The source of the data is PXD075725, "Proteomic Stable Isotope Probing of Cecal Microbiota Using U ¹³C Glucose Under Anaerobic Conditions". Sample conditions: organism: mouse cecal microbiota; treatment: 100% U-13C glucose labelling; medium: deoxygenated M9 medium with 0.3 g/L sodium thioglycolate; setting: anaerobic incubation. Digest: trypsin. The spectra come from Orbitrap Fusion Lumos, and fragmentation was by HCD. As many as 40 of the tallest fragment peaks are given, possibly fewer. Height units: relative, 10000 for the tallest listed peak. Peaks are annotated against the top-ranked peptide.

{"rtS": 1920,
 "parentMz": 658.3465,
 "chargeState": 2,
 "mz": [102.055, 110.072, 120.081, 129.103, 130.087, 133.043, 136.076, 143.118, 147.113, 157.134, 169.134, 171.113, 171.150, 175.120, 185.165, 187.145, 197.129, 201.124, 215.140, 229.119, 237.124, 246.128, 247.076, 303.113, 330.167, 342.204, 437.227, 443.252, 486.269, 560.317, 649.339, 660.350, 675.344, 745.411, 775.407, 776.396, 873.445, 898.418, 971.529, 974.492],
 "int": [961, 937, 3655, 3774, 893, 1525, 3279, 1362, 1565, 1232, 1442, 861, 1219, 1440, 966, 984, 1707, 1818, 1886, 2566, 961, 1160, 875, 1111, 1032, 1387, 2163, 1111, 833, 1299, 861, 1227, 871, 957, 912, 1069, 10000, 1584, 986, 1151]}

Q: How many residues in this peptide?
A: Residues: 12.

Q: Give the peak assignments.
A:
mz,ion
175.120,y1
560.317,y5
675.344,y6
776.396,y7
873.445,y8
437.227,y8++
974.492,y9
229.119,b2
342.204,b3
443.252,b4
201.124,a2
649.339,p-H2O++
330.167,internal DLT

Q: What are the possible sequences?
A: LDLTPTDVQSAR
Estimated probability: 0.99
Other contenders: none close

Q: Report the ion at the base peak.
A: For m/z 873.445, the assignment is y8: the last 8 residues (PTDVQSAR), charge 1+.

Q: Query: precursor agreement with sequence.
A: Calculated m/z 658.3462 implies an error of +0.4 ppm.